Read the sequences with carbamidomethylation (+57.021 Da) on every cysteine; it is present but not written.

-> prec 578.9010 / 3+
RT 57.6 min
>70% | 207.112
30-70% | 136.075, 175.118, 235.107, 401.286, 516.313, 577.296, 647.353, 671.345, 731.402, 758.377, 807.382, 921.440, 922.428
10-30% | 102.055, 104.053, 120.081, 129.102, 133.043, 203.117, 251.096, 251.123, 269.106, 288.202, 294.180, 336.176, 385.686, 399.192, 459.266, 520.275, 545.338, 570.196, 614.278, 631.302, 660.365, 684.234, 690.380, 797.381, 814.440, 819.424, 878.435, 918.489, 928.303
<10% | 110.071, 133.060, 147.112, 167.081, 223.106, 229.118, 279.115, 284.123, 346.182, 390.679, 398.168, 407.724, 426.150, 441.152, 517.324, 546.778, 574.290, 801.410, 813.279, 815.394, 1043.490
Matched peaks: y1 at 175.118 | y2 at 288.202 | y3 at 401.286 | y4 at 516.313 | y5 at 647.353 | y6 at 807.382 | b2 at 269.106 | b4 at 441.152 | b5 at 570.196 | b6 at 684.234 | b7 at 813.279 | b8 at 928.303 | b2-18 at 251.096 | immonium E at 102.055 | immonium M at 104.053 | immonium H at 110.071 | immonium C(cam) at 133.043
Likeliest peptide: MHGDENEDCMDLLR
How sure: confident
Modifications: only the fixed ones
Theoretical neutral mass: 1733.6807 Da
Precursor error: +0.2 ppm
Backbone bonds with an ion: 11 of 13
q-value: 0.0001
Residues whose order the peaks leave open: M1-H2, G3-D4

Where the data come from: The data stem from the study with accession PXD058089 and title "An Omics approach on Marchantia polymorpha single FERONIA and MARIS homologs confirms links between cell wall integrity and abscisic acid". Species sampled: Marchantia polymorpha. The sample: run type: fraction series; material: thallus with rhizoids; pooled conditions: Tak-1, Tak-2, Mpfer-1, Mpmri-1; extract: strong cation exchange fractionation; fraction: SCX fraction 7. The sample was digested using trypsin. Peptides were fragmented with HCD and the spectra were recorded on Q Exactive Plus.